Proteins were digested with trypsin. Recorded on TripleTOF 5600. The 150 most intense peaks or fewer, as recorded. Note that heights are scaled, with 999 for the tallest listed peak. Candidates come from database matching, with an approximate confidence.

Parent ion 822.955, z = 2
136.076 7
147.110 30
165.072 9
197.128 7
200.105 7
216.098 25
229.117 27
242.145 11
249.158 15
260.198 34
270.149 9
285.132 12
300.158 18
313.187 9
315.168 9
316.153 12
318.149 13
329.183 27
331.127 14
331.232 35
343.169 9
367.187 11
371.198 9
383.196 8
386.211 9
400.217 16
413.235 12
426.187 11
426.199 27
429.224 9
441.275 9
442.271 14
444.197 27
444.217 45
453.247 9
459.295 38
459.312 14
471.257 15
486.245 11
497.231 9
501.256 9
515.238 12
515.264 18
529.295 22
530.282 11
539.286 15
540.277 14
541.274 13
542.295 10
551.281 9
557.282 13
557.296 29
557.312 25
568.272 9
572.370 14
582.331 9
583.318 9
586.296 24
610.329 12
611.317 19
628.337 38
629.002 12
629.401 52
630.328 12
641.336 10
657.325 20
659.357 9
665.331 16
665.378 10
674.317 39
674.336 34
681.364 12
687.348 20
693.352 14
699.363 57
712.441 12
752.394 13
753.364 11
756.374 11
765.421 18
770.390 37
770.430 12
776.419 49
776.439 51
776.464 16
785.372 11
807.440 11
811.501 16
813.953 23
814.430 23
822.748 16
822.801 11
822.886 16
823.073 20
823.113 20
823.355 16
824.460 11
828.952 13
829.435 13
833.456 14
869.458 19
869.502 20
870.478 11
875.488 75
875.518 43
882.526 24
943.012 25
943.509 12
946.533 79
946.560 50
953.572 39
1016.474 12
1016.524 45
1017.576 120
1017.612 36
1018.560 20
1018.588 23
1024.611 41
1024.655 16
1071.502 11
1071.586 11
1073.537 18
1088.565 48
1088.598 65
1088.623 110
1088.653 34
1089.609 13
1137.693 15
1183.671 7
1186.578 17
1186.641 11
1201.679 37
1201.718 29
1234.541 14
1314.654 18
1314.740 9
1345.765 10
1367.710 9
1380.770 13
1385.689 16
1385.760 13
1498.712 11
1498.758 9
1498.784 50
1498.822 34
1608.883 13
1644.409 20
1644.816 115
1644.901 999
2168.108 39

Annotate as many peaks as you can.
  147.110 y1
  260.198 y2
  331.232 y3
  459.295 y4
  572.370 y5
  629.401 y6
  776.439 y7
  875.488 y8
  946.533 y9
  1017.576 y10
  1088.623 y11
  1201.679 y12
  665.378 y13²⁺
  229.117 b2
  316.153 b3
  444.217 b4
  557.296 b5
  628.337 b6
  699.363 b7
  770.390 b8
  869.458 b9
  1016.524 b10
  1073.537 b11
  1314.654 b13
  1385.689 b14
  1498.784 b15
  442.271 y4-NH3
  811.501 y8-CH4SO
  953.572 y10-CH4SO
  1024.611 y11-CH4SO
  1071.586 y11-NH3
  1137.693 y12-CH4SO
  426.199 b4-H2O
  539.286 b5-H2O
  610.329 b6-H2O
  681.364 b7-H2O
  752.394 b8-H2O
  753.364 b8-NH3
  1367.710 b14-H2O
  529.295 a5
  813.953 precursor-H2O²⁺
  814.430 precursor-NH3²⁺
  1644.901 precursor
  313.187 internal QLA
  318.149 internal AVM(+15.99)
  329.183 internal SQL
  400.217 internal SQLA
  1018.588 y10 M+1

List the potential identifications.
LDSQLAAAVM(+15.99)GIQAIK, probability 0.99

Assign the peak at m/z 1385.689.
m/z 1385.689 represents b14, namely the first 14 residues (LDSQLAAAVMGIQA), charge 1+.

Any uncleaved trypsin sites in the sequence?
No missed sites.

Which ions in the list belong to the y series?
y1, y2, y3, y4, y5, y6, y7, y8, y9, y10, y11, y12 and y13.

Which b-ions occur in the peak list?
b2, b3, b4, b5, b6, b7, b8, b9, b10, b11, b13, b14 and b15.